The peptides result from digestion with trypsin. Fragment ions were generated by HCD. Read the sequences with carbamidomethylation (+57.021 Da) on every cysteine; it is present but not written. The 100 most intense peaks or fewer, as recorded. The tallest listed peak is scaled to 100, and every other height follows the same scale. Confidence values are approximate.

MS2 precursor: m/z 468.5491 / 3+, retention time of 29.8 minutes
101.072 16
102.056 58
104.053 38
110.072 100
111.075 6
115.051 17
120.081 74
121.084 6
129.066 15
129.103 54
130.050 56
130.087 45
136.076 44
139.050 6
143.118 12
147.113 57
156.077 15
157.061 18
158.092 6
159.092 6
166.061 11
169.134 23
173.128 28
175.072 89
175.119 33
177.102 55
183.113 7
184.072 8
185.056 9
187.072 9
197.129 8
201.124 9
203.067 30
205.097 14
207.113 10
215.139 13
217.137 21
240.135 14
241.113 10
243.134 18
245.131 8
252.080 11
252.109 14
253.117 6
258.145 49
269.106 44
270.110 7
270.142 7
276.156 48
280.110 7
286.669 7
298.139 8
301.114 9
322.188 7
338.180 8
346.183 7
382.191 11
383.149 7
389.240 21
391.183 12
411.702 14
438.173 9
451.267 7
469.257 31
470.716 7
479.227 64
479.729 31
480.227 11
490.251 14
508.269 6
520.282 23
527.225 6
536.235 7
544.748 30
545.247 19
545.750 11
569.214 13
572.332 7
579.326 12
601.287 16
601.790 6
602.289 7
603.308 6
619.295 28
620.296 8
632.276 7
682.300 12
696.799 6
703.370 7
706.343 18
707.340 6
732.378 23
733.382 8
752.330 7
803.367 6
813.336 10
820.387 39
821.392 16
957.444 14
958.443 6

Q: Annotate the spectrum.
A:
E immonium	102.056
M immonium	104.053
H immonium	110.072
H immonium+i	111.075
y1-H2O	129.103
y1-NH3	130.087
y1	147.113
a2	175.072
b2-H2O	185.056
b2	203.067
y2-H2O	258.145
y2	276.156
b3-H2O	298.139
internal-NGE	301.114
internal-LMH	382.191
internal-MHN	383.149
y3	389.240
internal-HNGE	438.173
y8-NH3(2+)	470.716
y8(2+)	479.227
y8(2+)+i	479.729
y8(2+)+2i	480.227
y4	520.282
y9-NH3(2+)	536.235
y9(2+)	544.748
y9(2+)+i	545.247
y9(2+)+2i	545.750
y10(2+)	601.287
y10(2+)+i	601.790
y10(2+)+2i	602.289
y6	706.343
y7-NH3	803.367
y7	820.387
y7+i	821.392
y8	957.444
y8+i	958.443

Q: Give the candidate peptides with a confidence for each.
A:
1) DSLMHNGEMLEK (prob. 0.99)

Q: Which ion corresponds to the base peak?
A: m/z 110.072 is assigned as H immonium, that is, the immonium ion of histidine.

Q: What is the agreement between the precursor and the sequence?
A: Theory gives m/z 468.5480; the error is then +2.4 ppm.

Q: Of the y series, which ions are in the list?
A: y1, y2, y3, y4, y6, y7, y8, y9 and y10.

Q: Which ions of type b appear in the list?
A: b2.